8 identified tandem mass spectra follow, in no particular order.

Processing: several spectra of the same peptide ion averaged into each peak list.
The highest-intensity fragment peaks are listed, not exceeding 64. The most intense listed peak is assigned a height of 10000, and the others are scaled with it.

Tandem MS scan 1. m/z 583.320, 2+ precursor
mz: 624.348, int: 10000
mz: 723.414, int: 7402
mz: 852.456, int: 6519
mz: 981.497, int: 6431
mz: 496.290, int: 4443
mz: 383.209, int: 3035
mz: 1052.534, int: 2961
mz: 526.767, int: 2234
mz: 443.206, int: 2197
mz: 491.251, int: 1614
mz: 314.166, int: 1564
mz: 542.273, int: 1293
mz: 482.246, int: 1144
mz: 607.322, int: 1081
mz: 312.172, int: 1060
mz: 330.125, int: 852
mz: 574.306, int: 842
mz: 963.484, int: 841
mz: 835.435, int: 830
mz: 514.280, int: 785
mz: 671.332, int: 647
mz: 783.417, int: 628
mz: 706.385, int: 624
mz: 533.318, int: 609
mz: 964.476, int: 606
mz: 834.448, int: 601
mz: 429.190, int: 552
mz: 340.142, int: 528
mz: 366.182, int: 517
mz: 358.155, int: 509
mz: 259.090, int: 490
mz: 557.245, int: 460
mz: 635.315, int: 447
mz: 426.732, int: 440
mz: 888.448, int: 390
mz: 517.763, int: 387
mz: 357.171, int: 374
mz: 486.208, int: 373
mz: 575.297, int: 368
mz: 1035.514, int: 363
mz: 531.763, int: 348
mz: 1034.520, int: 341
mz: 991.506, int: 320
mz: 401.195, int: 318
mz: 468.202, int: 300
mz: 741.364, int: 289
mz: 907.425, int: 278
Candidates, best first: {"LAEEVQIAHR": 0.99}
Chemical formula: C50H84N16O16 | Bonds covered: 9 of 9 | From protein: Phosphoenolpyruvate carboxylase 1 (PEP1, P04711)
Fragment ions:
* 624.348 = y5+
* 723.414 = y6+
* 852.456 = y7+
* 981.497 = y8+
* 496.290 = y4+
* 383.209 = y3+
* 1052.534 = y9+
* 526.767 = y9++
* 443.206 = b4+
* 491.251 = y8++
* 314.166 = b3+
* 542.273 = b5+
* 482.246 = y8-H2O++
* 607.322 = y5-NH3+
* 312.172 = y2+
* 330.125 = AEE internal
* 574.306 = precursor-H2O++
* 963.484 = y8-H2O+
* 835.435 = y7-NH3+
* 514.280 = a5+
* 783.417 = b7+
* 706.385 = y6-NH3+
* 964.476 = y8-NH3+
* 834.448 = y7-H2O+
* 429.190 = AEEV internal
* 340.142 = EEV-H2O internal
* 366.182 = y3-NH3+
* 358.155 = EEV internal
* 259.090 = EE internal
* 426.732 = y7++
* 517.763 = y9-H2O++
* 357.171 = EVQ internal
* 486.208 = EEVQ internal
* 1035.514 = y9-NH3+
* 1034.520 = y9-H2O+
* 991.506 = b9+

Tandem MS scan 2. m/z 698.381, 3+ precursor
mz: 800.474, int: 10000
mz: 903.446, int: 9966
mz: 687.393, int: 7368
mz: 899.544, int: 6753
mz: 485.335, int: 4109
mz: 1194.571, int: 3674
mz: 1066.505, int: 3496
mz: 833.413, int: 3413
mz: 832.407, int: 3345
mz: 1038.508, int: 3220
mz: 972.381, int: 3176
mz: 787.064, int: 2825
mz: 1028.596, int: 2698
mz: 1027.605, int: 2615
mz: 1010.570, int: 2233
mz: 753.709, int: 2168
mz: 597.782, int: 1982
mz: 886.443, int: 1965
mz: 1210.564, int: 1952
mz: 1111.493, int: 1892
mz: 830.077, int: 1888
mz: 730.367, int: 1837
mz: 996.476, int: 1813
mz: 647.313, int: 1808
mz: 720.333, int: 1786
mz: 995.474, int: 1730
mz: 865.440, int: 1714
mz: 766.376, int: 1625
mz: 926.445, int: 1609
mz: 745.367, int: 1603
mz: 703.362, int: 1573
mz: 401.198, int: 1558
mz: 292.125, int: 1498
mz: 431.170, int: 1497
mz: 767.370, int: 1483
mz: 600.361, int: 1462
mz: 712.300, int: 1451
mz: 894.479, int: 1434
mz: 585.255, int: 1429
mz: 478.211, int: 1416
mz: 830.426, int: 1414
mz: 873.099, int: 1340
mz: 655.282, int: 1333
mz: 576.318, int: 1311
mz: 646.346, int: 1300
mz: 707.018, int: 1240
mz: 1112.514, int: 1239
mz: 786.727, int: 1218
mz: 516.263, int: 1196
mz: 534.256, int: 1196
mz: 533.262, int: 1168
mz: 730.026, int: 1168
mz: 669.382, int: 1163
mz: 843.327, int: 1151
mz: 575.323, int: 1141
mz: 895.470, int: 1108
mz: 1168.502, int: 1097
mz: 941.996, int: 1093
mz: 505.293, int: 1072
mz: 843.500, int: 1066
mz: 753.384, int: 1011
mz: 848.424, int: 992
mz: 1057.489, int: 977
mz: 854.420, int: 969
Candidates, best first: {"KFQELGEAYQVLSDPLKK": 0.99}
Chemical formula: C96H153N23O29 | Bonds covered: 11 of 17
Fragment ions:
* 800.474 = y7+
* 903.446 = b8+
* 687.393 = y6+
* 899.544 = y8+
* 485.335 = y4+
* 1194.571 = b10+
* 1066.505 = b9+
* 833.413 = b7+ 13C
* 832.407 = b7+
* 1038.508 = a9+
* 1028.596 = y9+ 13C
* 1027.605 = y9+
* 1010.570 = y9-NH3+
* 597.782 = b10++
* 647.313 = b11++
* 703.362 = b6+
* 292.125 = YQ internal
* 600.361 = y5+
* 646.346 = b5+
* 533.262 = b4+
* 669.382 = y6-H2O+
* 505.293 = y9-H2O++

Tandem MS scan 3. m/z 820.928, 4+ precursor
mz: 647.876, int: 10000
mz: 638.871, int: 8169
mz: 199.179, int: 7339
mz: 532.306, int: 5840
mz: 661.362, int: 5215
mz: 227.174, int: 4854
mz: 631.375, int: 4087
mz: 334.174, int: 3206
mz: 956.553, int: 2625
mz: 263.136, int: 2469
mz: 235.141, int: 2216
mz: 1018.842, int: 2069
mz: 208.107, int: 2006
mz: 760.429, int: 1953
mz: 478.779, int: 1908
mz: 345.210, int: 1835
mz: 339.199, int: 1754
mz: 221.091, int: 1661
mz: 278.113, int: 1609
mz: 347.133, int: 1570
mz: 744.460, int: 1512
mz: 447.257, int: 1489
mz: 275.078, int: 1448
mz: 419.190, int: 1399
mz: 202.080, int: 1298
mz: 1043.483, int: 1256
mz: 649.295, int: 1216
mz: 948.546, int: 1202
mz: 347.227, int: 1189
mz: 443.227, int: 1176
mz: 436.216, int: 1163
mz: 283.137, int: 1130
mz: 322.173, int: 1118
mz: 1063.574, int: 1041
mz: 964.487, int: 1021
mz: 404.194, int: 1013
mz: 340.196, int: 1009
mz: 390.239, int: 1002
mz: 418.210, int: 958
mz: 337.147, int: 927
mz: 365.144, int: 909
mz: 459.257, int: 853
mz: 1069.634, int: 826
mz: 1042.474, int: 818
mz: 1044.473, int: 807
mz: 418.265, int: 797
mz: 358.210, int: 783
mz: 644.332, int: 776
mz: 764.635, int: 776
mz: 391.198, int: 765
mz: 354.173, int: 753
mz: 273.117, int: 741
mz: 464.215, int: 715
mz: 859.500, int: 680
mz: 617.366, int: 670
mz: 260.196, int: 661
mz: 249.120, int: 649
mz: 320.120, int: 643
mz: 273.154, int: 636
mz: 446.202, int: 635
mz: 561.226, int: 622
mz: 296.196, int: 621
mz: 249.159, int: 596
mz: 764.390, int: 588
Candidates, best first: {"IIYGGSVNAANC(+57.02)AELAKKEDIDGFLVGGASLK": 0.90}
Chemical formula: C144H234N38O47S | Bonds covered: 11 of 31
Fragment ions:
* 199.179 = a2+
* 532.306 = y6+
* 227.174 = b2+
* 631.375 = y7+
* 334.174 = IYG internal
* 1018.842 = y30+++
* 278.113 = YGG internal
* 744.460 = y8+
* 447.257 = b4+
* 202.080 = GGS internal
* 948.546 = y10+
* 347.227 = y3+
* 1063.574 = y11+
* 964.487 = y29+++
* 390.239 = b3+
* 365.144 = YGGS internal
* 418.265 = y4+
* 764.635 = y30++++ 13C
* 391.198 = IYGG internal
* 273.117 = GGAS internal
* 260.196 = y2+
* 320.120 = DGF internal
* 764.390 = y30++++

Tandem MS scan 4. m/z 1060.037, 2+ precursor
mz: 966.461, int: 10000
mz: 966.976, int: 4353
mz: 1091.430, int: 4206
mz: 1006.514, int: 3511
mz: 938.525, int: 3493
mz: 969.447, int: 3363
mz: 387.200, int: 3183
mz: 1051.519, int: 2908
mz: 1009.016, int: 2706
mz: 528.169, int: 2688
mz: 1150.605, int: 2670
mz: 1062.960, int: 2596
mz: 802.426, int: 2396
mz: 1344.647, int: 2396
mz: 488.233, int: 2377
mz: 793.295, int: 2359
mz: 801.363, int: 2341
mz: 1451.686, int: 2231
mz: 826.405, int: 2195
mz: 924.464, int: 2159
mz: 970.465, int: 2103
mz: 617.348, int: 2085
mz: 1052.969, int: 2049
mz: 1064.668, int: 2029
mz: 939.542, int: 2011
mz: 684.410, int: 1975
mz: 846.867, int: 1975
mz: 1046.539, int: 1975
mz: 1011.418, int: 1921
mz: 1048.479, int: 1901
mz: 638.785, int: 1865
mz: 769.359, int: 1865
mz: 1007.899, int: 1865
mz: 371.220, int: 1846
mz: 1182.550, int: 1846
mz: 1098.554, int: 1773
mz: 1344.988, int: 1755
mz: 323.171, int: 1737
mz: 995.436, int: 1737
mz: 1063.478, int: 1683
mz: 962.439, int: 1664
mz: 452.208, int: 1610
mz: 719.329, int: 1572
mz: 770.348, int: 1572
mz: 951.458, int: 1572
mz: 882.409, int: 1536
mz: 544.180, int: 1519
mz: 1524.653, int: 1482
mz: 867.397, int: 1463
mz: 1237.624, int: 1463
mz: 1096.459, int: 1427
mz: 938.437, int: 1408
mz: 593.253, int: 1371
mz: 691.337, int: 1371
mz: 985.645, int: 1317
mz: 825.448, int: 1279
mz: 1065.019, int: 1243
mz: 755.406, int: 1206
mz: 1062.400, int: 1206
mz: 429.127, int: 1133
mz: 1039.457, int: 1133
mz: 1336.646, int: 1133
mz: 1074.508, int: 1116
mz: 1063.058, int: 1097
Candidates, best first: {"ILC(+57.02)MHGGLSPDLAHLDEIK": 0.90}
Chemical formula: C92H151N25O28S2 | Bonds covered: 7 of 18
Fragment ions:
* 938.525 = y8+
* 969.447 = b9+
* 387.200 = b3+
* 1051.519 = precursor-NH3++
* 1150.605 = y10+
* 970.465 = b9+ 13C
* 617.348 = y5+
* 939.542 = y8+ 13C
* 1048.479 = b10-H2O+
* 638.785 = b12-H2O++
* 769.359 = b7+
* 371.220 = y3-H2O+
* 951.458 = b9-H2O+
* 882.409 = b8+
* 1237.624 = y11+
* 938.437 = y17-NH3++
* 825.448 = y7+

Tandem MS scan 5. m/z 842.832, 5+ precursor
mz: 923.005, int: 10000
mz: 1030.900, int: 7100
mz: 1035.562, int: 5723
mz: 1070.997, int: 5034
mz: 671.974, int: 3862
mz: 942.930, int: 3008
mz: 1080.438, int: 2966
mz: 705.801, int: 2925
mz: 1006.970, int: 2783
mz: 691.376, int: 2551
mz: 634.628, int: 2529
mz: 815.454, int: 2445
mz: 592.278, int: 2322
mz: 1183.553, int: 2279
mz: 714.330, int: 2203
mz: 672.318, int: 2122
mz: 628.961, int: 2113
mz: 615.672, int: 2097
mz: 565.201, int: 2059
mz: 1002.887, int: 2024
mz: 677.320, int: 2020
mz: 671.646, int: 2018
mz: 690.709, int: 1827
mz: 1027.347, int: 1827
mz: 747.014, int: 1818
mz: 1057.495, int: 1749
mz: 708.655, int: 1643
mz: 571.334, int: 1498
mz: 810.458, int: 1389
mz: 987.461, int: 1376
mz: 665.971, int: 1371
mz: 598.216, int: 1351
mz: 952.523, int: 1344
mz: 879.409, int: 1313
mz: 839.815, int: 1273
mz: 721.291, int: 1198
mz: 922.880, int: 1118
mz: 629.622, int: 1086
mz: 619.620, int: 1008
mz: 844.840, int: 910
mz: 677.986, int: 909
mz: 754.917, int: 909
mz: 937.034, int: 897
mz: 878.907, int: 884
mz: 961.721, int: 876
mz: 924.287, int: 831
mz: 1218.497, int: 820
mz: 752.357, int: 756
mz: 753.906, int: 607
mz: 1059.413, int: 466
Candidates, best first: {"IHSQHQQQQTHFQQQQQPQPQLLLQEAHPFPVDLK": 0.90}
Chemical formula: C187H285N57O55 | Bonds covered: 12 of 34
Fragment ions:
* 923.005 = y16++
* 1035.562 = y18++
* 1070.997 = b17++
* 671.974 = b16+++ 13C
* 942.930 = b15++
* 1006.970 = b16++
* 815.454 = y7+
* 1183.553 = b19++
* 714.330 = b17+++
* 672.318 = b16+++ 13C2
* 628.961 = b15+++
* 615.672 = y16+++
* 677.320 = b11++
* 671.646 = b16+++
* 690.709 = y18+++
* 571.334 = y5+
* 810.458 = y14++
* 987.461 = b8+
* 952.523 = y8+
* 879.409 = b14++ 13C
* 878.907 = b14++
* 753.906 = y13++

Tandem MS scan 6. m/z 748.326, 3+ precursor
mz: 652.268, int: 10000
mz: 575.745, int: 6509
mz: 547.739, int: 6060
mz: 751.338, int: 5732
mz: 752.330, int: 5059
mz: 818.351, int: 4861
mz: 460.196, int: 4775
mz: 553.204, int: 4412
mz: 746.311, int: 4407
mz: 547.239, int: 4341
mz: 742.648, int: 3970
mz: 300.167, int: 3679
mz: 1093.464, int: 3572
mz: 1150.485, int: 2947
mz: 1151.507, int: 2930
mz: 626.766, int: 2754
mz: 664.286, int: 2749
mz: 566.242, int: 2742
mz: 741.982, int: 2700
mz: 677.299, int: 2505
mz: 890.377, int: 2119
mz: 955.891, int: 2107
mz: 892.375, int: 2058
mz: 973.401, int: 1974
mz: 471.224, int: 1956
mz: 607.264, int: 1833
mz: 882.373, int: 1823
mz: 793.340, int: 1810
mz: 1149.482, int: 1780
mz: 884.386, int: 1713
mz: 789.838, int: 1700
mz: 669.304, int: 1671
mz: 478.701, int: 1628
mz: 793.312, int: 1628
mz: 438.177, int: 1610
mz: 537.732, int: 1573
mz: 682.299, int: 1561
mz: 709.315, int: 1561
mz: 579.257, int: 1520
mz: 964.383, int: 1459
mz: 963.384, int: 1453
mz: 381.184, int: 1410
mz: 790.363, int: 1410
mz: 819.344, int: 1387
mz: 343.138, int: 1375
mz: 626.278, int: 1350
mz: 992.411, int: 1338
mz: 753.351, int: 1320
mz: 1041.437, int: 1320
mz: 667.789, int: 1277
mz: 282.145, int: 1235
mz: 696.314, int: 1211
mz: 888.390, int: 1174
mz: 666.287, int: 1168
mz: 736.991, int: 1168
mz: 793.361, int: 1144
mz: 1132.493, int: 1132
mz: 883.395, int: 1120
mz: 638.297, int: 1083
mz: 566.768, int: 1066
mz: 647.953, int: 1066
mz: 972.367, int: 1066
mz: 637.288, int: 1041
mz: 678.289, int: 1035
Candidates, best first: {"IWC(+57.02)FGPETTGPN(+0.98)MVVDMC(+57.02)K": 0.99}
Chemical formula: C97H147N23O30S4 | Bonds covered: 12 of 18
Fragment ions:
* 652.268 = y5+
* 547.739 = y9++
* 751.338 = y6+
* 752.330 = y6+ 13C
* 460.196 = b3+
* 553.204 = y4+
* 742.648 = precursor-NH3+++
* 300.167 = b2+
* 626.766 = y11++
* 664.286 = b5+
* 677.299 = y12++
* 890.377 = b7+
* 892.375 = y16++
* 973.401 = b8-H2O+
* 607.264 = b4+
* 882.373 = y7+
* 1149.482 = b10+
* 438.177 = y3+
* 963.384 = y17-H2O++
* 883.395 = y16-H2O++

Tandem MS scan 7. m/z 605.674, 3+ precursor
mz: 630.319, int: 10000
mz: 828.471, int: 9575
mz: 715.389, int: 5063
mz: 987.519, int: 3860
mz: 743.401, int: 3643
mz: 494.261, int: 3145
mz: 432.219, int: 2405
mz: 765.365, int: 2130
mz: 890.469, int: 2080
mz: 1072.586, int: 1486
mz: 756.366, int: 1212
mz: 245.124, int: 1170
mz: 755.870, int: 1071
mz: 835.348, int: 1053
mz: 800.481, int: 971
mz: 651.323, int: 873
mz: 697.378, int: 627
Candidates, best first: {"KLVDTTGIPFLPTPMGK": 0.90}
Chemical formula: C84H139N19O23S | Bonds covered: 6 of 16
Fragment ions:
* 630.319 = y6+
* 828.471 = b8+
* 715.389 = b7+
* 987.519 = y9+
* 743.401 = y7+
* 494.261 = y9++
* 432.219 = y4+
* 890.469 = y8+
* 1072.586 = b10+
* 245.124 = PF internal
* 800.481 = a8+
* 697.378 = b7-H2O+

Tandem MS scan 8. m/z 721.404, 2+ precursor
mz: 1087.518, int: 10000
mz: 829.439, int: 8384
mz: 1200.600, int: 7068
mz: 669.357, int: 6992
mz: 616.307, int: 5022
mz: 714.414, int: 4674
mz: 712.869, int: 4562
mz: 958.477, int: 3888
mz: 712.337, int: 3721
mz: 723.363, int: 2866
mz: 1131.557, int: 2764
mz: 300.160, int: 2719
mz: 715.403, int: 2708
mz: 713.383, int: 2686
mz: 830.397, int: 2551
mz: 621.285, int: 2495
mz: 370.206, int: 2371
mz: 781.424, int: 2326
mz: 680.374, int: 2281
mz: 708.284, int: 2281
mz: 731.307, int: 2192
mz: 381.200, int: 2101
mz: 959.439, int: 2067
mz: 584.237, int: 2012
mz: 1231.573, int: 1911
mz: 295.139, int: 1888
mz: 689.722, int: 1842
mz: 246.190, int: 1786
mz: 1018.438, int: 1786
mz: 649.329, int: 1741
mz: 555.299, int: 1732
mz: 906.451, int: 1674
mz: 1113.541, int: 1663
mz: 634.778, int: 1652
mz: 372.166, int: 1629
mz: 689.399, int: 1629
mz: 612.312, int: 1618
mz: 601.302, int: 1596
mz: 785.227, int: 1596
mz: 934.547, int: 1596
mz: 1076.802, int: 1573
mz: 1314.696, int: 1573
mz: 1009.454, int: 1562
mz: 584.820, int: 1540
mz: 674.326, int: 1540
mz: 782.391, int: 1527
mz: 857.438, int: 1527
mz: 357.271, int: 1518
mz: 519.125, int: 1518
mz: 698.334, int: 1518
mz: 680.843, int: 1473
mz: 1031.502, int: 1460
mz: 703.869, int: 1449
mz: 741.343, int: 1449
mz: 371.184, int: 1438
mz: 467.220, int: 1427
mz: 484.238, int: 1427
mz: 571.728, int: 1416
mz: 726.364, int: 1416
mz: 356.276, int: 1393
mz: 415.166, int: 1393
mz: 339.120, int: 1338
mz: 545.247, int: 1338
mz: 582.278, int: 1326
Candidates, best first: {"KLLEEDAALVNAR": 0.90}
Chemical formula: C62H108N18O21 | Bonds covered: 5 of 12
Fragment ions:
* 1087.518 = y10+
* 829.439 = y8+
* 1200.600 = y11+
* 714.414 = y7+
* 958.477 = y9+
* 372.166 = LEE internal
* 371.184 = DAAL internal

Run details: Organism: Zea mays. The spectra were recorded with CID fragmentation.